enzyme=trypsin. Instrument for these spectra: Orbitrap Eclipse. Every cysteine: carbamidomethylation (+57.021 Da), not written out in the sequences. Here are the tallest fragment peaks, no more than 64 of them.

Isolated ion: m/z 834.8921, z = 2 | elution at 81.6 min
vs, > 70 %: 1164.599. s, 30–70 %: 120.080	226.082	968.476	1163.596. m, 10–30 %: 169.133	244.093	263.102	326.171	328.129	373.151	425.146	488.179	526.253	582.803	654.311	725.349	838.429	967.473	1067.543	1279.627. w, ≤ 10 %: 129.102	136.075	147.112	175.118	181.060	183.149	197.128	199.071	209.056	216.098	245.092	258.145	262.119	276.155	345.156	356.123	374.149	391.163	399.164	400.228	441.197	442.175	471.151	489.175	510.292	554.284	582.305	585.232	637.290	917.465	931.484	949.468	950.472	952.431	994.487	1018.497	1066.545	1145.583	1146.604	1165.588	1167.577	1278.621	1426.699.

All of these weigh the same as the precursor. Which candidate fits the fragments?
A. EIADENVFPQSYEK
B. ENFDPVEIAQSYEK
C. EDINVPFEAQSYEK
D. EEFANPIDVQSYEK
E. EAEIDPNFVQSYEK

(B)
b and y ions that find a matching peak: 4 for A, 13 for B, 5 for C, 4 for D and 4 for E.

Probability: 0.99
Peak annotations:
* 120.080 = imm(F)
* 129.102 = y1-H2O
* 136.075 = imm(Y)
* 147.112 = y1
* 169.133 = internal PV-CO
* 197.128 = internal PV
* 216.098 = a2
* 226.082 = b2-H2O
* 244.093 = b2
* 258.145 = y2-H2O
* 262.119 = internal NF
* 263.102 = internal FD
* 276.155 = y2
* 326.171 = internal PVE
* 373.151 = b3-H2O
* 391.163 = b3
* 441.197 = internal DPVE
* 488.179 = b4-H2O
* 510.292 = internal PVEIA
* 526.253 = y4
* 582.305 = y10++
* 585.232 = b5-H2O
* 637.290 = y5-NH3
* 654.311 = y5
* 725.349 = y6
* 838.429 = y7
* 949.468 = y8-H2O
* 967.473 = y8
* 1066.545 = y9
* 1145.583 = y10-H2O
* 1163.596 = y10
* 1278.621 = y11